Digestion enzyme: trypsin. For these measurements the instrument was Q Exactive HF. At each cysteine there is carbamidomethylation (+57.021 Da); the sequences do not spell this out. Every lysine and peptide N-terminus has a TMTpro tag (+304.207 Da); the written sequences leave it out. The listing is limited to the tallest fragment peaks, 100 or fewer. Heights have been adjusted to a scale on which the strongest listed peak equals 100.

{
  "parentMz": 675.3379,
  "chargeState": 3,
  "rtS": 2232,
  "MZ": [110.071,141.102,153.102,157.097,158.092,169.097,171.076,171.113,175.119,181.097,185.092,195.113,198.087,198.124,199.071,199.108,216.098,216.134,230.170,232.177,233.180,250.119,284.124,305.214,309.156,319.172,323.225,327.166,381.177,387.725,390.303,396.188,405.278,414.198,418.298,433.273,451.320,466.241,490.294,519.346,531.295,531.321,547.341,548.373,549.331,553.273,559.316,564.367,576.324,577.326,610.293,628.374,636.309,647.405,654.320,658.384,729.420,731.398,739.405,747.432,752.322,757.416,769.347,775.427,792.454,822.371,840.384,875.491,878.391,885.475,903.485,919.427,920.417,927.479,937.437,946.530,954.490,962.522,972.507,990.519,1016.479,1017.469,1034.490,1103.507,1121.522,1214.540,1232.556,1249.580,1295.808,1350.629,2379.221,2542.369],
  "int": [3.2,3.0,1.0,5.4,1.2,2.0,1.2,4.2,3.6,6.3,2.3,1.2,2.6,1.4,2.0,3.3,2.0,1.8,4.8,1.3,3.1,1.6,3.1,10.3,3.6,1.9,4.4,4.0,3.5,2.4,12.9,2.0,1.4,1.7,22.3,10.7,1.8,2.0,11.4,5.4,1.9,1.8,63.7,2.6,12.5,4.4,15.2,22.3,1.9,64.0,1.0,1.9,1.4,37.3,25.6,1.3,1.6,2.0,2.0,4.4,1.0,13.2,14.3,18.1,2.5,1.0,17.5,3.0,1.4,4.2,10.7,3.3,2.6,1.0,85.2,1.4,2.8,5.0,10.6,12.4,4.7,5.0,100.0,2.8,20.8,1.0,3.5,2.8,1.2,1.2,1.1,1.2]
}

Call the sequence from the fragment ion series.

A precursor at m/z 675.3379 with charge 3+ means a neutral mass of 2022.992 Da.

y ladder (C-terminus first), start = water + proton (19.018):
y1 175.119: +156.101 = R
y3 319.172: +144.053 = possibly G + S
y4 466.241: +147.069 = F
y5 553.273: +87.032 = S
y6 654.320: +101.047 = T
y7 769.347: +115.027 = D
y8 840.384: +71.037 = A
y9 937.437: +97.053 = P
y10 1034.490: +97.053 = P
y11 1121.522: +87.032 = S
y12 1249.580: +128.058 = Q
y13 1350.629: +101.049 = T
MH+ minus the last y ion: 673.37 = an open gap

b ions read from the N-terminal end; the starting point is a proton (1.007):
b1 433.273: +432.266 = Q with the terminal +304.21
b2 490.294: +57.021 = G
b3 577.326: +87.032 = S
b5 775.427: +198.101 = possibly P + T
b6 903.485: +128.058 = Q
b7 990.519: +87.034 = S

Joining the ladders at b 577.326 and y 1350.629: 97.05 = P

That gives QGSPTQSPPADTSF{144.053}R; these steps do not settle the rest.

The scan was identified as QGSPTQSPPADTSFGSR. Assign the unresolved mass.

Gap 144.053 -> GS (144.053)
Peptide mass: 2022.993 Da (calculated).

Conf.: very high
What each peak is: 141.102 int. PA-CO; 157.097 int. SP-CO; 158.092 y(1)-NH3+; 169.097 int. PA; 171.113 int. PT-CO; 175.119 y(1)+; 181.097 int. PT-H2O; 185.092 int. SP; 195.113 int. PP; 198.087 int. QS-H2O; 199.108 int. PT; 216.098 int. QS; 284.124 int. PAD; 305.214 intact tag; 309.156 int. PTQ-H2O; 319.172 y(3)+; 327.166 int. PTQ; 381.177 int. PPAD; 405.278 a(1)+; 414.198 int. SPTQ; 433.273 b(1)+; 466.241 y(4)+; 490.294 b(2)+; 549.331 a(3)+; 553.273 y(5)+; 559.316 b(3)-H2O+; 577.326 b(3)+; 636.309 y(6)-H2O+; 654.320 y(6)+; 747.432 a(5)+; 752.322 y(7)-NH3+; 757.416 b(5)-H2O+; 769.347 y(7)+; 775.427 b(5)+; 822.371 y(8)-H2O+; 840.384 y(8)+; 875.491 a(6)+; 885.475 b(6)-H2O+; 903.485 b(6)+; 919.427 y(9)-H2O+; 920.417 y(9)-NH3+; 937.437 y(9)+; 962.522 a(7)+; 972.507 b(7)-H2O+; 990.519 b(7)+; 1016.479 y(10)-H2O+; 1017.469 y(10)-NH3+; 1034.490 y(10)+; 1103.507 y(11)-H2O+; 1121.522 y(11)+; 1232.556 y(12)-NH3+; 1249.580 y(12)+; 1350.629 y(13)+